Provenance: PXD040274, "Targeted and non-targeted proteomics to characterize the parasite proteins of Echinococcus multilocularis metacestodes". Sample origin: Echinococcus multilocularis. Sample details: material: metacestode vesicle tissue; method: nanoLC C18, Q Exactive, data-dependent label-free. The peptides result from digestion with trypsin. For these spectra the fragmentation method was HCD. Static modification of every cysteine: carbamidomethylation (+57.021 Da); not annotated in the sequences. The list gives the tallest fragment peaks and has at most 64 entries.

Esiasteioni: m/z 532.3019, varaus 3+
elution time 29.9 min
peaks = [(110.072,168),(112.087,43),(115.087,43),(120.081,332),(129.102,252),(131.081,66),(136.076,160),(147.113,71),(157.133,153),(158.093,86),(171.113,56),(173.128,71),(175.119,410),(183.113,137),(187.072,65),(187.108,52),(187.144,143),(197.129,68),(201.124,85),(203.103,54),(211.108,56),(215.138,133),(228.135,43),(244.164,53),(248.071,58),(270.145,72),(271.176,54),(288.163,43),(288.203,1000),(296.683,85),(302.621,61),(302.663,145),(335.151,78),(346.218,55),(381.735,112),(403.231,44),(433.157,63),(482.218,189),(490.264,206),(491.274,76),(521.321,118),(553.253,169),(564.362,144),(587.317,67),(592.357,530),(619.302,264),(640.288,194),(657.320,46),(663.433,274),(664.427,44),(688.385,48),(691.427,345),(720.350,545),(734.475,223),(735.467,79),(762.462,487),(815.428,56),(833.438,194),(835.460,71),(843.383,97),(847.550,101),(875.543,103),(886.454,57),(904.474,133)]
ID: RPPLGAVALTESDIR (99%)
PTMs: none | Mass error: +0.0 ppm | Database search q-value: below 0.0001 | From protein: Microtubule actin cross linking factor 1 (EmuJ_000471500, A0A068Y5P3) | Location: 394-408 | Observed mass: 1593.884 Da
Fragment ions: {"immonium R-NH3": 112.087, "y1-NH3": 158.093, "internal-LG": 171.113, "y1": 175.119, "internal-LT-CO": 187.144, "internal-LT-H2O": 197.129, "internal-LT": 215.138, "internal-GAV": 228.135, "y2-NH3": 271.176, "y2": 288.203, "b6 2+": 296.683, "b7 2+": 346.218, "b8 2+": 381.735, "y3": 403.231, "internal-TESD": 433.157, "y4": 490.264, "b5": 521.321, "a6": 564.362, "b6": 592.357, "y5": 619.302, "a7": 663.433, "b7": 691.427, "y6": 720.350, "b8": 762.462, "y7-H2O": 815.428, "y7": 833.438, "a9": 847.550, "b9": 875.543, "y8": 904.474}